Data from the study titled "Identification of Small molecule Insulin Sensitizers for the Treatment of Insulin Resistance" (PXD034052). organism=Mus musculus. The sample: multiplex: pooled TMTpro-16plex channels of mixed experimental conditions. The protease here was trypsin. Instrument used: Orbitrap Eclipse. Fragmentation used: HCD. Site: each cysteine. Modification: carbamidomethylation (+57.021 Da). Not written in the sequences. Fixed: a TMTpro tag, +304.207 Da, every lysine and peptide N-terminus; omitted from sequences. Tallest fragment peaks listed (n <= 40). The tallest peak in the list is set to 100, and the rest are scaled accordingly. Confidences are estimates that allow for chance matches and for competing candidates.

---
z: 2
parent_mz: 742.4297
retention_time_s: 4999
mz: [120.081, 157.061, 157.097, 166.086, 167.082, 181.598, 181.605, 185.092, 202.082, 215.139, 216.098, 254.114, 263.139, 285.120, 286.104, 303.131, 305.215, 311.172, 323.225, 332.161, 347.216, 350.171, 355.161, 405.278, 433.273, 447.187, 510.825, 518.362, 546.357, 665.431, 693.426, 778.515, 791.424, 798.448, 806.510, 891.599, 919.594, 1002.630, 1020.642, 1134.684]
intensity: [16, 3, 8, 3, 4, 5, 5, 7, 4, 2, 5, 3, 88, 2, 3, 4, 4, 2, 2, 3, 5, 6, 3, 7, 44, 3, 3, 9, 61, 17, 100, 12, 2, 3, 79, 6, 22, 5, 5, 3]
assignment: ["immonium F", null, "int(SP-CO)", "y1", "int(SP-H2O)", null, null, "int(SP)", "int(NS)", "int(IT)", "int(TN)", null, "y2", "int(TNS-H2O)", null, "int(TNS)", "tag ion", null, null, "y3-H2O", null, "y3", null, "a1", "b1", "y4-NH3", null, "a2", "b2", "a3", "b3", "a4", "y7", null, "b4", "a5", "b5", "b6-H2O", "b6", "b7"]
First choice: QLFLITNSPF
Confidence: near certain
Lower-ranked matches: none in contention
PTMs: only the fixed ones
Chemical formula: C65[13C]7H111N13[15N]2O18
Calculated monoisotopic mass: 1482.8407 Da
Error: +2.8 ppm
Share of listed intensity explained: 93%
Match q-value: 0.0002
Source protein: 5'-nucleotidase domain containing 2 (Nt5dc2, A0A2I3BR81)
Location: 296-305
Taxon: Mus musculus
Termini: one end was not made by the enzyme
Stretches of unproven order: none